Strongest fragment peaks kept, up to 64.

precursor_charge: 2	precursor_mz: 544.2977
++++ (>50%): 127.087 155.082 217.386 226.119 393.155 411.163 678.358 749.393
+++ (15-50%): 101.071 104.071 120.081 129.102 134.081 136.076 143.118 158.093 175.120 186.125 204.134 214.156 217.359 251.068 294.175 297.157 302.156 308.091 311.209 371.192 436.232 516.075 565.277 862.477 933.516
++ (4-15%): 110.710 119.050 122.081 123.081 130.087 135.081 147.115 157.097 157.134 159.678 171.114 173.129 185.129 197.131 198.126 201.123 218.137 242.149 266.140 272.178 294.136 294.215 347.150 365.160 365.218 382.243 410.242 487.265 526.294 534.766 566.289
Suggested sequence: GPALALEFNR
Probability: 99%
Other possibilities: n/a
Elemental formula: C49H78N14O14
Calculated monoisotopic mass: 1086.5822 Da
Explained intensity: 43%
Protein's organism: Homo sapiens
Precursor neutral mass: 1086.581 Da
Order not shown by the fragments: G1-P2, F8-N9
Labelled peaks: immonium F 120.081 | a2+ 127.087 | b2+ 155.082 | internal-AL-CO 157.134 | y1-NH3+ 158.093 | y1+ 175.120 | internal-AL 185.129 | a3+ 198.126 | b3+ 226.119 | a5+ 382.243 | b5+ 410.242 | y3+ 436.232 | y4+ 565.277 | y5+ 678.358 | y6+ 749.393 | y7+ 862.477 | y8+ 933.516

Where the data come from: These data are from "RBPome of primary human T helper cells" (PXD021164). The biological source of the sample is Homo sapiens. Conditions of this sample: material: CD4+ T helper cells (TH0 culture); treatment: UV crosslinking; extract: oligo-dT RNA interactome capture eluate, RNase treated. Cleavage enzyme: trypsin. The peptide ions were fragmented by HCD; the mass spectrometer was Q Exactive HF.